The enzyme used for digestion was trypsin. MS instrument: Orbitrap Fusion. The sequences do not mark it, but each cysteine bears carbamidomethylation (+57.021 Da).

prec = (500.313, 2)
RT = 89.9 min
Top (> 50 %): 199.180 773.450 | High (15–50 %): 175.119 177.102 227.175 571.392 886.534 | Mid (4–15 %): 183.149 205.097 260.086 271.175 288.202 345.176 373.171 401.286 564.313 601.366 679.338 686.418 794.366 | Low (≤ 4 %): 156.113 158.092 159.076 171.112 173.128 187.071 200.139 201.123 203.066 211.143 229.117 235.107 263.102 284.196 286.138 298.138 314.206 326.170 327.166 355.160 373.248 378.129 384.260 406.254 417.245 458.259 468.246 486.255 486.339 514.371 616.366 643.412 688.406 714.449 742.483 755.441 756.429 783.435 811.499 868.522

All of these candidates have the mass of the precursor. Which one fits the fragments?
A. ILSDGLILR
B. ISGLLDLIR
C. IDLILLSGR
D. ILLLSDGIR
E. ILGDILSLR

A. Count of matched b and y ions: 11 for A, 6 for B, 3 for C, 5 for D and 6 for E.

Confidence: 99%
Assigned peaks: 175.119 (y1), 288.202 (y2), 401.286 (y3), 514.371 (y4), 571.392 (y5), 686.418 (y6), 773.450 (y7), 886.534 (y8), 227.175 (b2), 314.206 (b3), 486.255 (b5), 158.092 (y1-NH3), 271.175 (y2-NH3), 384.260 (y3-NH3), 755.441 (y7-H2O), 756.429 (y7-NH3), 868.522 (y8-H2O), 468.246 (b5-H2O), 199.180 (a2), 458.259 (a5), 171.112 (internal GL), 173.128 (internal LS-CO), 201.123 (internal LS), 203.066 (internal SD), 260.086 (internal SDG), 284.196 (internal GLI), 286.138 (internal DGL), 373.171 (internal LSDG)
Likely co-fragmented peptide: GFDDFELR/2 at m/z 499.73, with 205.097 (b2), 417.245 (y3), 564.313 (y4), 679.338 (y5), 794.366 (y6)